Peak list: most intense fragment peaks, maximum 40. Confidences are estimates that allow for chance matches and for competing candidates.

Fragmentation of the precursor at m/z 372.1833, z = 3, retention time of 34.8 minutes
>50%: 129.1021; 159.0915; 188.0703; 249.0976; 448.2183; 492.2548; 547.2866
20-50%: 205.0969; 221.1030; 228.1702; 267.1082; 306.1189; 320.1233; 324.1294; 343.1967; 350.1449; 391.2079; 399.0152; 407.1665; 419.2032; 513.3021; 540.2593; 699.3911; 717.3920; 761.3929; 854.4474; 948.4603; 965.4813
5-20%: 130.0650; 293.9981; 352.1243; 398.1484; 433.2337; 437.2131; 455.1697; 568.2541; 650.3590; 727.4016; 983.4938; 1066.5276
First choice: MEHGIVKDW
Est. probability: 99%
Modifications: none; Formula: C50H75N13O14S; Monoisotopic mass: 1113.5277 Da; Precursor mass error: +0.3 ppm; Cleavages seen: 8 of 8; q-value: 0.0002; Source protein: Alpha-centractin (ACTR1A, P61163); Location: 75-83; Precursor neutral mass: 1113.528 Da; Stretches of unproven order: none
Fragment assignments: imm. W (159.0915) | y3 (448.2183) | y4 (547.2866) | y8²⁺ (492.2548) | internal EH-H2O (249.0976) | y7 (854.4474) | internal EH (267.1082) | a5 (540.2593) | y6 (717.3920) | y8-H2O (965.4813) | internal VK (228.1702) | y2 (320.1233) | internal VKD (343.1967) | y1 (205.0969) | internal EHG (324.1294) | internal EHG-H2O (306.1189) | b4 (455.1697) | b3 (398.1484) | y8 (983.4938) | internal EHGI (437.2131) | b5 (568.2541)

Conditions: Species of origin: Homo sapiens. Conditions of this sample: strain: C8166; material: T cell line cells; treatment: uninfected; extract: HLA class I-bound peptides (W6/32 immunoprecipitation). The samples were not digested with a protease. What were the spectra measured on? Orbitrap Fusion Lumos.